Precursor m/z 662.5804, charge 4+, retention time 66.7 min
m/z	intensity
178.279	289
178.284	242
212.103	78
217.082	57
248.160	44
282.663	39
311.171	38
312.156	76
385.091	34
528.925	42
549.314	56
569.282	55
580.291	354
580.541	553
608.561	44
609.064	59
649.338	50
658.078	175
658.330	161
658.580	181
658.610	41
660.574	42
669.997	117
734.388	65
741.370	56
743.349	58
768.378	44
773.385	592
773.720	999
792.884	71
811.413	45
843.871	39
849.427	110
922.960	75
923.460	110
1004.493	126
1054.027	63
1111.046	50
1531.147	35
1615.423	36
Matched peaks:
217.082  b2
248.160  y2
311.171  int PNV
312.156  b3-H2O
528.925  y13+++
580.291  y19++++
580.541  y19++++ isotope
608.561  y20++++
658.078  p-H2O++++
658.330  p-NH3++++
658.580  p-NH3++++ isotope
669.997  y16+++
734.388  int PNVYFI
743.349  y12++
773.385  y19+++
773.720  y19+++ isotope
792.884  y13++
849.427  y14++
922.960  y15++
923.460  y15++ isotope
1004.493  y16++
1054.027  y17++
1111.046  y18++
Peptide call: ESIPNVYFIVNQIDRHDETETK (prob. 0.90)
PTMs: none | Theoretical neutral mass: 2646.2926 Da | Explained intensity: 77% | Bond coverage: 10 of 21 | From protein: Dynamin-like protein A (dynA, P54159) | Order not fixed by the main ion series: E1-S2, N11-E20, T21-K22

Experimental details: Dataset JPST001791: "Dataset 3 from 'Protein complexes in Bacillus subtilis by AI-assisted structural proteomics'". The sample analysed here came from Bacillus subtilis subsp. subtilis str. 168. The sample: strain: 168; material: cells, soluble proteome; treatment: in-cell crosslinking with DSSO; extract: crosslinked peptides enriched by cation exchange and size exclusion chromatography. For digestion, trypsin was used. These spectra were measured on Orbitrap Fusion Lumos.